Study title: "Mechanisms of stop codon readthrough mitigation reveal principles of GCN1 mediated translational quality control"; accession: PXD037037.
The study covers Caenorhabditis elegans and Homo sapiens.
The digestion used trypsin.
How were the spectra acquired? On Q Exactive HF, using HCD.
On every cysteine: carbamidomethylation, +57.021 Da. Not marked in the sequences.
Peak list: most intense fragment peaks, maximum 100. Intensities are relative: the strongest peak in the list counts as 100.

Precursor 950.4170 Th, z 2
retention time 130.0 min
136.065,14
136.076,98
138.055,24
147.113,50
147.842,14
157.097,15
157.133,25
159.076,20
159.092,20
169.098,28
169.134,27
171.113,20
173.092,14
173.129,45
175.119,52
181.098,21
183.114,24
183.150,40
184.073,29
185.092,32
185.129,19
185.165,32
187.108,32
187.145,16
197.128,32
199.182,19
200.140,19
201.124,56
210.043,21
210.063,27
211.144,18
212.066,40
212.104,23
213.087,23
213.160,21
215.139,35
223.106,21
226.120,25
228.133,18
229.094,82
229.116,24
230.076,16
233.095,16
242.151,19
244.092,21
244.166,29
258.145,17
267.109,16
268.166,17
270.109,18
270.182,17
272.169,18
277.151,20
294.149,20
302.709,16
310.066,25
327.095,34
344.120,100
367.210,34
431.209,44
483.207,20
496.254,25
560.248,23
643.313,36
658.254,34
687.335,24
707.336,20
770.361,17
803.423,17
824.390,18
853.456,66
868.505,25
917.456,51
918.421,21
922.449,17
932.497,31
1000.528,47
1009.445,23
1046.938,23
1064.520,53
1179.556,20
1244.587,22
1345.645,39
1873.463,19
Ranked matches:
* NNDFTEDFPIFEHM[+15.9949]K	99%
Mods: oxidation on M14
Theoretical neutral mass: 1898.8145 Da
Precursor error: +2.6 ppm
Bond coverage: 9 of 14
Order taken from the database: F4-E6, P9-F11
Annotation: [(147.113, "y_1"), (212.066, "b_2-NH3"), (229.094, "b_2"), (294.149, "y_2"), (327.095, "b_3-NH3"), (344.120, "b_3"), (367.210, "y_3-CH4SO"), (431.209, "y_3"), (496.254, "y_4-CH4SO"), (560.248, "y_4"), (853.456, "y_7-CH4SO"), (917.456, "y_7"), (918.421, "prec-CH4SO^2+"), (1000.528, "y_8-CH4SO"), (1064.520, "y_8"), (1179.556, "y_9"), (1345.645, "y_11-CH4SO")]